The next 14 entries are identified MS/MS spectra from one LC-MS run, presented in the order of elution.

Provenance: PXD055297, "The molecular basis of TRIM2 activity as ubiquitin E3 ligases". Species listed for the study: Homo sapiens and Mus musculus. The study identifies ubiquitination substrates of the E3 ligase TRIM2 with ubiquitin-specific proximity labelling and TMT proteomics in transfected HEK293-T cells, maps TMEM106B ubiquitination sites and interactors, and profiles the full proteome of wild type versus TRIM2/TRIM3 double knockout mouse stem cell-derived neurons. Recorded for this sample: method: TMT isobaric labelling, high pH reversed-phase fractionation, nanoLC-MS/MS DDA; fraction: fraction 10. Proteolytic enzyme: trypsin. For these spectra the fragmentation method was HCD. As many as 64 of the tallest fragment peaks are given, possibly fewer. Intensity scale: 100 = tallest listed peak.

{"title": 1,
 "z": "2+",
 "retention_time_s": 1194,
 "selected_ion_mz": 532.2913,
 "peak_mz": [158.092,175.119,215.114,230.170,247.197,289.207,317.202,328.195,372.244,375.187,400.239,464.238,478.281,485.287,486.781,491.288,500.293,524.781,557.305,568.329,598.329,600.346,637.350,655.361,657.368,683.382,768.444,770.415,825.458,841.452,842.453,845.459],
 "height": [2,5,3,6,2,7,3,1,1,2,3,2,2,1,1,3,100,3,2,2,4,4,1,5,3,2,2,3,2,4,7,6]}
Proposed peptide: [+229.1629]-M[+15.9949]SAPSLGR
Match probability: 90%
Monoisotopic mass: 1062.5695 Da; Residues the ladder does not order: M1-S2, A3-G7
Peak identities:
158.09 → y1-17
175.12 → y1
215.11 → y2-17
230.17 → cleaved tag
328.20 → y3-17
400.24 → b2-64
464.24 → b2
500.29 → precursor-64^2
568.33 → b4-64
600.35 → y6
655.36 → b5-64
768.44 → b6-64

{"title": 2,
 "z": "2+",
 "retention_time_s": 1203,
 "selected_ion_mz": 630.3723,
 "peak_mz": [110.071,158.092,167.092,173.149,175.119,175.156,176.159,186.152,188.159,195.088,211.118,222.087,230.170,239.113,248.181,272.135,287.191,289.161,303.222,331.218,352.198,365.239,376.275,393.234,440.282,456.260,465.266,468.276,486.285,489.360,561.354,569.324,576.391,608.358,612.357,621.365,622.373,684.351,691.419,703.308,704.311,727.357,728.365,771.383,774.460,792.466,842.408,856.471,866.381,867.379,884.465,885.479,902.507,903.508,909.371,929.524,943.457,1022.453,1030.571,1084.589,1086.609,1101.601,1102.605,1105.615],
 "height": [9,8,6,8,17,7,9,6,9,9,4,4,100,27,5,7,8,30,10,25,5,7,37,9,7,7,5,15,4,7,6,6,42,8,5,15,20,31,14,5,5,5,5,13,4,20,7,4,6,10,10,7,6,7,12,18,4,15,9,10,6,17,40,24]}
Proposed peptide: [+229.1629]-THTDSIK[+229.1629]
Match probability: 99%
Monoisotopic mass: 1258.7287 Da; Residues the ladder does not order: none
Peak identities:
110.07 → immonium H
230.17 → cleaved tag
303.22 → a1
331.22 → b1
376.28 → y1
440.28 → a2
456.26 → y6-18^2
465.27 → y6^2
468.28 → b2
489.36 → y2
569.32 → b3
576.39 → y3
621.37 → precursor-18^2
684.35 → b4
691.42 → y4
771.38 → b5
774.46 → y5-18
792.47 → y5
856.47 → a6
884.47 → b6
929.52 → y6

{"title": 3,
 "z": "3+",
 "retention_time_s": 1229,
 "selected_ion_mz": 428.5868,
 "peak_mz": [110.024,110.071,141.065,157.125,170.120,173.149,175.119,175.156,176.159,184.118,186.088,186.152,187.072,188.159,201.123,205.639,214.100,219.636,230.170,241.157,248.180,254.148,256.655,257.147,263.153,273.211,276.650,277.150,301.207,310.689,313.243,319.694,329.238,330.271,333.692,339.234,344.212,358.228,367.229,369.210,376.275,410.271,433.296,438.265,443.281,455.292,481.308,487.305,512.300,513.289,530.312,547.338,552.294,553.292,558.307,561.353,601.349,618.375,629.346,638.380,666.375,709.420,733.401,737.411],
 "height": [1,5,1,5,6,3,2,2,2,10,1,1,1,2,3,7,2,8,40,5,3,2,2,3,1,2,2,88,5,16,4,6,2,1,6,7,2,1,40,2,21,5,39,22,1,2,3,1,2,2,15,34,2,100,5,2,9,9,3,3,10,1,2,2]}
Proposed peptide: [+229.1629]-HADLANGK[+229.1629]
Match probability: 99%
Monoisotopic mass: 1282.7399 Da; Residues the ladder does not order: none
Peak identities:
110.07 → immonium H
184.12 → b1^2
186.09 → int AN
187.07 → int AD
219.64 → b2^2
230.17 → cleaved tag
277.15 → b3^2
333.69 → b4^2
339.23 → a1
367.23 → b1
369.21 → b5^2
376.28 → y1
410.27 → a2
433.30 → y2
438.27 → b2
530.31 → y3-17
547.34 → y3
553.29 → b3
601.35 → y4-17
618.38 → y4
638.38 → a4
666.38 → b4
709.42 → a5
737.41 → b5

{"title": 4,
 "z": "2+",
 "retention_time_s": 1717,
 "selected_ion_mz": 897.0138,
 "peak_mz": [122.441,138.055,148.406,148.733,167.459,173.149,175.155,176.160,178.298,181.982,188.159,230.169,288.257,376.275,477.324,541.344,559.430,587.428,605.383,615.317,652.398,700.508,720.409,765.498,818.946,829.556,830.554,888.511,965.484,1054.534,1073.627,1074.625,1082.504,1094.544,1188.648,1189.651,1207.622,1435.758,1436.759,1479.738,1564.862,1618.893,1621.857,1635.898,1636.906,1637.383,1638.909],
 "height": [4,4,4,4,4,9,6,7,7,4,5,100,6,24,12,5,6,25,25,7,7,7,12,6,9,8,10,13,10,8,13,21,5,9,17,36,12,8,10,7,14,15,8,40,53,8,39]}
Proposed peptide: [+229.1629]-K[+229.1629]LEEDDQTK[+229.1629]
Match probability: 99%
Monoisotopic mass: 1792.0187 Da; Residues the ladder does not order: E4-D5
Peak identities:
230.17 → cleaved tag
376.28 → y1
477.32 → y2
559.43 → a1
587.43 → b1
605.38 → y3
700.51 → b2
720.41 → y4
829.56 → b3
888.51 → precursor-17^2
1073.63 → b5
1188.65 → b6

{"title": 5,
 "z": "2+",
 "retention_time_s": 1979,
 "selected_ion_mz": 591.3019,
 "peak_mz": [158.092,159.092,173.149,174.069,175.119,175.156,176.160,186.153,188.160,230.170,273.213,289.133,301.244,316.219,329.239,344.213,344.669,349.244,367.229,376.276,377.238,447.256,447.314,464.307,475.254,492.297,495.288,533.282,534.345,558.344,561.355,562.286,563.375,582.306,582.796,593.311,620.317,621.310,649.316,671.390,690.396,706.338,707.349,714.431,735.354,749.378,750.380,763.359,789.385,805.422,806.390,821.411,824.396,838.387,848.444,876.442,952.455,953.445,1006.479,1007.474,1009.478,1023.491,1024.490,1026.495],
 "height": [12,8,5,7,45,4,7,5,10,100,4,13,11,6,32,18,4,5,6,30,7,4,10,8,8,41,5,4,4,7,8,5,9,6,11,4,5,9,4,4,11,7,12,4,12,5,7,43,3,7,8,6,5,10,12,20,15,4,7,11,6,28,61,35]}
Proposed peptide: [+229.1629]-NMSSGGLMR
Match probability: 99%
Monoisotopic mass: 1180.5896 Da; Residues the ladder does not order: none
Peak identities:
158.09 → y1-17
175.12 → y1
230.17 → cleaved tag
289.13 → y2-17
316.22 → a1
344.21 → b1
447.26 → a2
475.25 → b2
533.28 → y5
562.29 → b3
620.32 → y6
649.32 → b4
706.34 → b5
707.35 → y7
763.36 → b6
838.39 → y8
848.44 → a7
876.44 → b7
1007.47 → b8

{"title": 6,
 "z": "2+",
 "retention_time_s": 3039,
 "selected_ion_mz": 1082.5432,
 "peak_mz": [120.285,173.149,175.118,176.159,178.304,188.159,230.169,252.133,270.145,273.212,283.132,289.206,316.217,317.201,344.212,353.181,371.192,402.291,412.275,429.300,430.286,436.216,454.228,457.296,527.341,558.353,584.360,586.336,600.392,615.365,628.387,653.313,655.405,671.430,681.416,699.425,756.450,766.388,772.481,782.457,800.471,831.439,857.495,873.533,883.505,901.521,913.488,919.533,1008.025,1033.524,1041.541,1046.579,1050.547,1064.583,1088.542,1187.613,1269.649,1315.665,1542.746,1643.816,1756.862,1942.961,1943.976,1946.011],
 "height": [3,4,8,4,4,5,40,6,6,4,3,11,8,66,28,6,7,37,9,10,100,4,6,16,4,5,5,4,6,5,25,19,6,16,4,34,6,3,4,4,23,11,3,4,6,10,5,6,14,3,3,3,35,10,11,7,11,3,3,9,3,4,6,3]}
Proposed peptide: [+229.1629]-NITGTDEQVQQAM[+15.9949]QSLR
Match probability: 99%
Monoisotopic mass: 2163.0793 Da; Residues the ladder does not order: T3-G4, T5-D6, E7-Q8, Q11-L16
Peak identities:
175.12 → y1
230.17 → cleaved tag
316.22 → a1
344.21 → b1
429.30 → a2
457.30 → b2
615.37 → b4
831.44 → b6
913.49 → y8-64
1050.55 → precursor-64^2
1088.54 → b8
1187.61 → b9
1269.65 → y11-64
1315.67 → b10
1542.75 → y14-64

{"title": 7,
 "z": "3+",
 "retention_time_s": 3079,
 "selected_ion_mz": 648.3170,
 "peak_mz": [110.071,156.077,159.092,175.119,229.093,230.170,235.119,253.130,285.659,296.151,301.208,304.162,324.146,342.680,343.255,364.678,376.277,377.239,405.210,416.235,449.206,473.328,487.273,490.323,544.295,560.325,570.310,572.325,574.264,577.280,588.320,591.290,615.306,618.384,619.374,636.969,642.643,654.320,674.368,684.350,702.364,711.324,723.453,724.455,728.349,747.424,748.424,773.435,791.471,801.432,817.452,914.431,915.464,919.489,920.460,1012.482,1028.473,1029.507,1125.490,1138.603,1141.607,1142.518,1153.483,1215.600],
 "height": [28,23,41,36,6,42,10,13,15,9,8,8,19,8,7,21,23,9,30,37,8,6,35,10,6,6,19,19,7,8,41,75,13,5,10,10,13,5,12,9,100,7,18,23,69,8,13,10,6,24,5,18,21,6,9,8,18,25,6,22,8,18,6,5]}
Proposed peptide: [+229.1629]-ADATNVNNWHWTER
Match probability: 99%
Monoisotopic mass: 1941.9285 Da; Residues the ladder does not order: none
Peak identities:
110.07 → immonium H
159.09 → immonium W
175.12 → y1
229.09 → int NN
230.17 → cleaved tag
296.15 → y4^2
301.21 → b1
304.16 → y2
324.15 → int WH
364.68 → y5^2
405.21 → y3
416.24 → b2
449.21 → y6-17^2
487.27 → b3
560.33 → a4
570.31 → b4-18
574.26 → y4-17
588.32 → b4
591.29 → y4
642.64 → precursor-17^3
674.37 → a5
684.35 → b5-18
702.36 → b5
711.32 → y5-17
728.35 → y5
773.44 → a6
801.43 → b6
914.43 → y6
1028.47 → y7
1125.49 → y8-17
1142.52 → y8
1215.60 → b9

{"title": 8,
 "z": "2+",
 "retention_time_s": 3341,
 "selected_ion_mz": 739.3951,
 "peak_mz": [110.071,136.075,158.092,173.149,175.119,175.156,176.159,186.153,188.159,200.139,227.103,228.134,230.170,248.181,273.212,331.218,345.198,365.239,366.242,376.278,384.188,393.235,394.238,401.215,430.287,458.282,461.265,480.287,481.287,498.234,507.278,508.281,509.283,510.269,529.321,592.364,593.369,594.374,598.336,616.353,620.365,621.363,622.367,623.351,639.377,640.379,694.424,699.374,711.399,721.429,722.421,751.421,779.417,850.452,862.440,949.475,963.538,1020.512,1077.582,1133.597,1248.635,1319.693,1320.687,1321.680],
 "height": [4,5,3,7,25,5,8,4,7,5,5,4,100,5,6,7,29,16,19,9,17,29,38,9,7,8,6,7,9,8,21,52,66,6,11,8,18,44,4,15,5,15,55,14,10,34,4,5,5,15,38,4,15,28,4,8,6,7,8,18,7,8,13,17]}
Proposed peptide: [+229.1629]-DLASYAINPER
Match probability: 99%
Monoisotopic mass: 1476.7775 Da; Residues the ladder does not order: P9-E10
Peak identities:
136.08 → immonium Y
158.09 → y1-17
175.12 → y1
230.17 → cleaved tag
345.20 → b1
384.19 → y3-17
401.22 → y3
430.29 → a2
458.28 → b2
498.23 → y4-17
529.32 → b3
598.34 → b4-18
616.35 → b4
699.37 → y6
751.42 → a5
779.42 → b5
850.45 → b6
862.44 → y7
949.48 → y8
963.54 → b7
1020.51 → y9
1077.58 → b8
1133.60 → y10

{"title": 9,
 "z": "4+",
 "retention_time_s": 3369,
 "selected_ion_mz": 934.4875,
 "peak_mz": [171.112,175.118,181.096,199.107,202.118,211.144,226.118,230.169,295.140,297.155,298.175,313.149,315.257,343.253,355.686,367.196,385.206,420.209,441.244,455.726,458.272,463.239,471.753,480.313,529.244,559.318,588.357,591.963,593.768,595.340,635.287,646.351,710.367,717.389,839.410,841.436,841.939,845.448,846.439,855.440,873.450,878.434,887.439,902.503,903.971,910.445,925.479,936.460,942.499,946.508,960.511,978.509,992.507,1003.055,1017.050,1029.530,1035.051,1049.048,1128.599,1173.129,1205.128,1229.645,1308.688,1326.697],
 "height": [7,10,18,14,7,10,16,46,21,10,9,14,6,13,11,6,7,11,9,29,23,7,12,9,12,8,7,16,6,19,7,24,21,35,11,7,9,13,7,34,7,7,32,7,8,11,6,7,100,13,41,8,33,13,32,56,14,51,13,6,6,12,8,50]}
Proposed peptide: [+229.1629]-LHDDEAM[+15.9949]ETEK[+229.1629]PLLPSQPTVSPQASTPVSR
Match probability: 99%
Monoisotopic mass: 3733.9239 Da; Residues the ladder does not order: T9-K11, P12-L13, P15-Q17, P27-S29
Peak identities:
171.11 → int PT-28
175.12 → y1
181.10 → int PT-18
199.11 → int PT
211.14 → int PL
226.12 → int QP
230.17 → cleaved tag
295.14 → int PSQ-18
297.16 → int PQA
298.18 → b3^2
313.15 → int PSQ
315.26 → a1
343.25 → b1
355.69 → b4^2
385.21 → int PTVS
420.21 → b5^2
441.24 → y4-17
455.73 → b6^2
458.27 → y4
463.24 → y9-17^2
471.75 → y9^2
480.31 → b2
529.24 → b7^2
559.32 → y5
588.36 → int TEK[+229.1629]
591.96 → b11^3
593.77 → b8^2
595.34 → b3
635.29 → b9-18^2
646.35 → y6
710.37 → b4
717.39 → y7
839.41 → b5
845.45 → y8
878.43 → b11-18^2
887.44 → b11^2
910.45 → b6
925.48 → y9-17
942.50 → y9
992.51 → b13^2
1029.53 → y10
1049.05 → b14^2
1128.60 → y11
1205.13 → b17^2
1229.65 → y12
1308.69 → y13-18
1326.70 → y13

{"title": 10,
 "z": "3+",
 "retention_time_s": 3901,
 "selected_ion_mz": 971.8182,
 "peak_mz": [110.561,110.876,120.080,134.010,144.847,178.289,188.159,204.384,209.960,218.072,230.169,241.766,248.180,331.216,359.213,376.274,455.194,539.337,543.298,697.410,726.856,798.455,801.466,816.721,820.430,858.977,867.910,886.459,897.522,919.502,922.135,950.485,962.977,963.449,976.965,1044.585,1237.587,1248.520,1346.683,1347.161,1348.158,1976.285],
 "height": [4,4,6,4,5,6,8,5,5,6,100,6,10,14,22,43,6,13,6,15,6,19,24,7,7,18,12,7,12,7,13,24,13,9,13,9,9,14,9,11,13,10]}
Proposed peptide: [+229.1629]-EM[+15.9949]ENGEFDDK[+229.1629]EAFVTSAYK[+229.1629]
Match probability: 99%
Monoisotopic mass: 2912.4358 Da; Residues the ladder does not order: M2-D8, K10-A12, S16-A17
Peak identities:
120.08 → immonium F
230.17 → cleaved tag
331.22 → a1
359.21 → b1
376.27 → y1
539.34 → y2
697.41 → y4
798.46 → y5
801.47 → y10^2
858.98 → y11^2
897.52 → y6
950.49 → precursor-64^3
1044.59 → y7
1248.52 → b9-64

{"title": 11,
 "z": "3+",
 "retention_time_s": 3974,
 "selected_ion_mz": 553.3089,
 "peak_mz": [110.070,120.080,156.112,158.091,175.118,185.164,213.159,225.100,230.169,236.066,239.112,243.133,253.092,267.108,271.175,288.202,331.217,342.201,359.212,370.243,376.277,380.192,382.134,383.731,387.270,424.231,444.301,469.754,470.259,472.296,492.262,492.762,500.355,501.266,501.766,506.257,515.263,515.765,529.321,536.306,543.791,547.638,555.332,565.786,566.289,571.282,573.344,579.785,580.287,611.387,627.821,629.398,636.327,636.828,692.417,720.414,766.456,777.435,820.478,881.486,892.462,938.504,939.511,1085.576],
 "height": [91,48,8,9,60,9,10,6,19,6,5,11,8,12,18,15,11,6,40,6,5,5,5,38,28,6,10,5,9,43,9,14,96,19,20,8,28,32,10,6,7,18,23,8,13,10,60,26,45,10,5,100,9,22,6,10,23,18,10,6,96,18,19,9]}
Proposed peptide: [+229.1629]-ELTFGDHELVIR
Match probability: 99%
Monoisotopic mass: 1656.9038 Da; Residues the ladder does not order: none
Peak identities:
110.07 → immonium H
120.08 → immonium F
158.09 → y1-17
175.12 → y1
185.16 → int LV-28
213.16 → int LV
225.10 → int DH-28
230.17 → cleaved tag
239.11 → int HE-28
243.13 → int EL
253.09 → int DH
267.11 → int HE
271.18 → y2-17
288.20 → y2
331.22 → a1
342.20 → int ELV
359.21 → b1
370.24 → y3-17
380.19 → int HEL
382.13 → int DHE
383.73 → y6^2
387.27 → y3
444.30 → a2
469.75 → y8^2
472.30 → b2
500.36 → y4
506.26 → b7-18^2
515.26 → b7^2
515.77 → b7^2 iso1
547.64 → precursor-17^3
555.33 → b3-18
573.34 → b3
579.79 → b8^2
611.39 → y5-18
629.40 → y5
636.33 → b9^2
692.42 → a4
720.41 → b4
766.46 → y6
777.44 → b5
881.49 → y7
892.46 → b6
938.50 → y8
939.51 → y8 iso1
1085.58 → y9

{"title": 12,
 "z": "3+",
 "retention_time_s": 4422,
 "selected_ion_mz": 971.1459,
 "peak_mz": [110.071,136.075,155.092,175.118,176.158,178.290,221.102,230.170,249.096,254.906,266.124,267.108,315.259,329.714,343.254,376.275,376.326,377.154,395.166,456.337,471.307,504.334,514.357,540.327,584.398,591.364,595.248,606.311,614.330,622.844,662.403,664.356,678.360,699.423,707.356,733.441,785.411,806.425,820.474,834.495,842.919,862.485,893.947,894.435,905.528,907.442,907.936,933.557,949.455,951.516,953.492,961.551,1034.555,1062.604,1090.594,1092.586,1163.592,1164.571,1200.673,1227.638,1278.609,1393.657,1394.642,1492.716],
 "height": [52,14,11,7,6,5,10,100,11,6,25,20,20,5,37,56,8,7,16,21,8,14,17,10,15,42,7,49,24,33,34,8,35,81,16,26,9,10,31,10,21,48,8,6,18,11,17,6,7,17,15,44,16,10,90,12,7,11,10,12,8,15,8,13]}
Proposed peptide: [+229.1629]-ILQDYVEHQVDDEM[+15.9949]MSAASQK[+229.1629]
Match probability: 95%
Monoisotopic mass: 2910.4145 Da; Residues the ladder does not order: V10-D11
Peak identities:
110.07 → immonium H
136.08 → immonium Y
230.17 → cleaved tag
249.10 → int EH-18
266.12 → int HQ
267.11 → int EH
315.26 → a1
343.25 → b1
376.28 → y1
377.15 → int EHQ-18
395.17 → int EHQ
456.34 → b2
504.33 → y2
584.40 → b3
591.36 → y3
614.33 → b8^2
662.40 → y4
678.36 → b9^2
699.42 → b4
733.44 → y5
785.41 → b11^2
820.47 → y6
834.50 → a5
842.92 → b12^2
862.49 → b5
907.44 → b13^2
907.94 → b13^2 iso1
933.56 → a6
951.52 → y7
961.55 → b6
1034.56 → y8-64
1062.60 → a7
1090.59 → b7
1163.59 → y9-64
1278.61 → y10-64
1492.72 → y12-64

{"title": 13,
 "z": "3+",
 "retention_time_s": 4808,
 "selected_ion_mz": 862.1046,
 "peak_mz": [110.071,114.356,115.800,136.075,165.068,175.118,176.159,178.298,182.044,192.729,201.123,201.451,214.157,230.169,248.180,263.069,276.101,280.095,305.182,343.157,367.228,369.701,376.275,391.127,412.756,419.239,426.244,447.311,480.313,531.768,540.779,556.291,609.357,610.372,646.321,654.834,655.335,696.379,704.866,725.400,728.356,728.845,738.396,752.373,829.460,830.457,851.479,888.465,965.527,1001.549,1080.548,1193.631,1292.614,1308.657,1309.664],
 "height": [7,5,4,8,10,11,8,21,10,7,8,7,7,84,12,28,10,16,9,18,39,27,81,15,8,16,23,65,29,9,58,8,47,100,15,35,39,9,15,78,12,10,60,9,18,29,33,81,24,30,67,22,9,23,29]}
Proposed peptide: [+229.1629]-HIEELNDLDM[+15.9949]QLYDYAK[+229.1629]
Match probability: 99%
Monoisotopic mass: 2583.2933 Da; Residues the ladder does not order: none
Peak identities:
110.07 → immonium H
136.08 → immonium Y
230.17 → cleaved tag
263.07 → int DM[+15.9949]
276.10 → int M[+15.9949]Q
305.18 → b3^2
343.16 → int LND
367.23 → b1
369.70 → b4^2
376.28 → y1
391.13 → int DM[+15.9949]Q
426.24 → b5^2
447.31 → y2
480.31 → b2
531.77 → b7-18^2
540.78 → b7^2
609.36 → b3
610.37 → y3
646.32 → b9-17^2
654.83 → b9^2
655.34 → b9^2 iso1
725.40 → y4
728.36 → b10^2
738.40 → b4
851.48 → b5
888.47 → y5
965.53 → b6
1001.55 → y6
1080.55 → b7
1193.63 → b8
1308.66 → b9
1309.66 → b9 iso1

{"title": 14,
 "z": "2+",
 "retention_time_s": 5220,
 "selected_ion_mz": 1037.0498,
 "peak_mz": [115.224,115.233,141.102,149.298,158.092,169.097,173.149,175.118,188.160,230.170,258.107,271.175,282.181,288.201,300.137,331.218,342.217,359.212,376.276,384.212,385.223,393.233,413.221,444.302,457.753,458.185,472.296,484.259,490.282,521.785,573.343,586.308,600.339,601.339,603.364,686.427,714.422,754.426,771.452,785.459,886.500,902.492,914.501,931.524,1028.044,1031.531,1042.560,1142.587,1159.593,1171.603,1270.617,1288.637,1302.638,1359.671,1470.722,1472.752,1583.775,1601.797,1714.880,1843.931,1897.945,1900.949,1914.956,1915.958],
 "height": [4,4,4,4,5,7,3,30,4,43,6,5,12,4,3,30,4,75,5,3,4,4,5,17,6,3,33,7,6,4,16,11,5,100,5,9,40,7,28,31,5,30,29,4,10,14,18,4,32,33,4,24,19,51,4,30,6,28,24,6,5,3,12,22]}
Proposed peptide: [+229.1629]-EIEIAEQEMPALMALR
Match probability: 99%
Monoisotopic mass: 2072.0849 Da; Residues the ladder does not order: P10-A11, M13-A14
Peak identities:
141.10 → int PA-28
158.09 → y1-17
169.10 → int PA
175.12 → y1
230.17 → cleaved tag
258.11 → int EQ
271.18 → y2-17
282.18 → int PAL
288.20 → y2
300.14 → int MPA
331.22 → a1
342.22 → y3-17
359.21 → b1
413.22 → int MPAL
444.30 → a2
458.19 → int AEQE
472.30 → b2
484.26 → int PALMA
490.28 → y4
573.34 → a3
601.34 → b3
603.36 → y5
686.43 → a4
714.42 → b4
754.43 → y7-17
771.45 → y7
785.46 → b5
886.50 → a6
902.49 → y8
914.50 → b6
1028.04 → precursor-18^2
1031.53 → y9
1042.56 → b7
1159.59 → y10
1171.60 → b8
1270.62 → y11-18
1288.64 → y11
1302.64 → b9
1359.67 → y12
1470.72 → b11
1472.75 → y13
1583.78 → y14-18
1601.80 → y14